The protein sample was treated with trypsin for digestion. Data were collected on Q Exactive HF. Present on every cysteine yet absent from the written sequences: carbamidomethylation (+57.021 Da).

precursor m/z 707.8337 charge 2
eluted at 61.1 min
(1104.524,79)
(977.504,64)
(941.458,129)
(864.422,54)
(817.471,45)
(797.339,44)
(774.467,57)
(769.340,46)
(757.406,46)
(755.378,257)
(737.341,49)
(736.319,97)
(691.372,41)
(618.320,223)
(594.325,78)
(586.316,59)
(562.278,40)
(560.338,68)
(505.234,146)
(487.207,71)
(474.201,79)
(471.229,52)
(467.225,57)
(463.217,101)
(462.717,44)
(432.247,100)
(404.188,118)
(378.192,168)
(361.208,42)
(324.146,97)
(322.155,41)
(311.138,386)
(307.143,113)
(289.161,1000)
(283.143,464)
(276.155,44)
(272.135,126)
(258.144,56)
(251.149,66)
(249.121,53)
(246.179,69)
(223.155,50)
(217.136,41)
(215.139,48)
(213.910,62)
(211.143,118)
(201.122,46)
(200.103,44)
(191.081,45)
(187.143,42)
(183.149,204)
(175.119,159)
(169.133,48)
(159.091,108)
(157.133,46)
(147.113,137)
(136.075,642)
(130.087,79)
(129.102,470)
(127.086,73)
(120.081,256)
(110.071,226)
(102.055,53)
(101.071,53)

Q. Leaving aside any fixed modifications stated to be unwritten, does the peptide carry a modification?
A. Yes. Mods: deamidation on N8.

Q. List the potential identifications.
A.
* YFYWHLTN[Deamidated]NR, probability 0.99

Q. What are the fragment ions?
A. 289.161 [y2] | 136.075 [immonium Y] | 283.143 [a2] | 311.138 [b2] | 755.378 [y6] | 120.081 [immonium F] | 110.071 [immonium H] | 618.320 [y5] | 378.192 [y6^2] | 175.119 [y1] | 505.234 [y4] | 941.458 [y7] | 272.135 [y2-NH3] | 404.188 [y3] | 159.091 [immonium W] | 324.146 [internal WH] | 474.201 [b3] | 1104.524 [y8] | 487.207 [internal YWH] | 251.149 [internal HL] | 467.225 [internal HLTN[Deamidated]] | 471.229 [y7^2] | 223.155 [internal HL-CO] | 215.139 [internal LT] | 769.340 [a5] | 462.717 [y7-NH3^2] | 797.339 [b5] | 187.143 [internal LT-CO]

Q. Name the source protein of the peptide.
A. Vitellogenin domain-containing protein (DPMN_192633, A0A9D4BFA6), residues 1117 to 1126.

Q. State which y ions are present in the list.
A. y1, y2, y3, y4, y5, y6, y7 and y8.

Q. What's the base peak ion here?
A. The peak at m/z 289.161 is assigned to y2, which represents the last 2 residues (NR), charge 1+.

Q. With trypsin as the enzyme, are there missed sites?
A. No.